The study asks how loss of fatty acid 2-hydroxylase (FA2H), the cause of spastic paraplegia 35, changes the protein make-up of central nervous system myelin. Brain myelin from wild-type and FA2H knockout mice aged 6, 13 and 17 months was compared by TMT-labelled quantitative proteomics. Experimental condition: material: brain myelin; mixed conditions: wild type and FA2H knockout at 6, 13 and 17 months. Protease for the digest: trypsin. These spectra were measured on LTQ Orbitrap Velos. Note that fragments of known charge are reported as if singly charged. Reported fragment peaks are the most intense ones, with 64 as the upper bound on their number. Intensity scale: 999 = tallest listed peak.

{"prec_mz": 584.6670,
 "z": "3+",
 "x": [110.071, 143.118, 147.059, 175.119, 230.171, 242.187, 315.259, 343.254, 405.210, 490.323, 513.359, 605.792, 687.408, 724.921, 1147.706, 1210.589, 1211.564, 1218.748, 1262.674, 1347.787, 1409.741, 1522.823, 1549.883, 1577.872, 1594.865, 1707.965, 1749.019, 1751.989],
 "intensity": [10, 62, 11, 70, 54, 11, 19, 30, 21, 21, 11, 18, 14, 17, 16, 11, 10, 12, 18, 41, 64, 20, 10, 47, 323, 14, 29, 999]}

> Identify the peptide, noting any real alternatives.
* [TMT6plex]-IFWGGK[TMT6plex]AETER: 0.99

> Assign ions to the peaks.
* 175.119 = y1
* 230.171 = whole tag
* 315.259 = a1
* 343.254 = b1
* 405.210 = y3
* 490.323 = b2
* 724.921 = b9^2
* 1147.706 = b6
* 1218.748 = b7
* 1262.674 = y9
* 1347.787 = b8
* 1409.741 = y10
* 1549.883 = a10
* 1577.872 = b10
* 1751.989 = p

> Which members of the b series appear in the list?
b1, b2, b6, b7, b8, b9 and b10.

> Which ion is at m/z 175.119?
For m/z 175.119, the assignment is y1: the last residue (R), charge 1+.

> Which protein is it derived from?
Voltage-gated potassium channel subunit beta-2 (Kcnab2, P62482), residues 119 to 129.

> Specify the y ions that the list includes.
y1, y3, y9 and y10.